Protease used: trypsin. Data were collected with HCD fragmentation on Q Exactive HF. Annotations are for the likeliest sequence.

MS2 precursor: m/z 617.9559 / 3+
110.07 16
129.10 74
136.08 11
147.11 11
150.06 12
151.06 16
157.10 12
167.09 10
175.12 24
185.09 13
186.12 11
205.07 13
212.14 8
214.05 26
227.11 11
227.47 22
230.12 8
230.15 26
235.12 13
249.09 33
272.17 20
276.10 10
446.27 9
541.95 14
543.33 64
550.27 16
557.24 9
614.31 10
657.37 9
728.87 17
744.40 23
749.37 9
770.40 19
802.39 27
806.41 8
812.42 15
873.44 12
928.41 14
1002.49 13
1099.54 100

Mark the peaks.
- 175.12: y1
- 185.09: b2-CH4SO
- 186.12: y3-H2O++
- 205.07: int. M[Oxidation]G
- 227.11: int. PE
- 249.09: b2
- 272.17: y5++
- 276.10: int. M[Oxidation]GA
- 446.27: y4
- 543.33: y5
- 550.27: y10++
- 614.31: y11++
- 657.37: y6
- 728.87: y14++
- 744.40: y7
- 770.40: y15-CH4SO++
- 802.39: y15++
- 873.44: y8
- 1002.49: y9
- 1099.54: y10

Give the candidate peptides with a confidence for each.
  TM[Oxidation]M[Oxidation]GATKPEESNPGTIR: 99%